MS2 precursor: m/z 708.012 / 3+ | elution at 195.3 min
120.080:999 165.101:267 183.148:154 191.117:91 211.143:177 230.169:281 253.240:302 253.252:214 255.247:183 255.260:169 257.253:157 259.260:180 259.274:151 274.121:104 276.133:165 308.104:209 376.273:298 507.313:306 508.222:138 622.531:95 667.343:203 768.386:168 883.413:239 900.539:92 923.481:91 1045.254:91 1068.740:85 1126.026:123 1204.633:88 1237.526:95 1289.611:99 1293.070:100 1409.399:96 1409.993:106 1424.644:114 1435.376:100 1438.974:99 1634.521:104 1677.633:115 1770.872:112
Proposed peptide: FC(cam)LSPIFQVFDTC(cam)MK(tmt)
Confidence in the match: 99%
Runners-up: none
Modified residues: carbamidomethylation on C2, carbamidomethylation on C13 and a TMT 6/10/11-plex tag on K15 | Protein: Elongation factor 2 (MGAL_10B026869, A0A8B6EYD8) | Protein positions: 276-290 | Taxon: Mytilus galloprovincialis
Ion assignments: imm. F = 120.080; cleaved tag = 230.169; b2 = 308.104; y1 = 376.273; y2 = 507.313; b4 = 508.222; y3 = 667.343; y4 = 768.386; y5 = 883.413

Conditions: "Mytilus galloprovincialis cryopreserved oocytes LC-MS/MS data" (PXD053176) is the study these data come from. Sample species: Mytilus galloprovincialis. Experimental condition: material: oocytes; multiplexed conditions: seawater control, DMSO 1.5 M, ethylene glycol 1.5 M, each cryoprotectant with flash freezing or monitored slow freezing; fraction: 7. Peptides were generated by digestion with trypsin. Measured on LTQ Orbitrap Elite.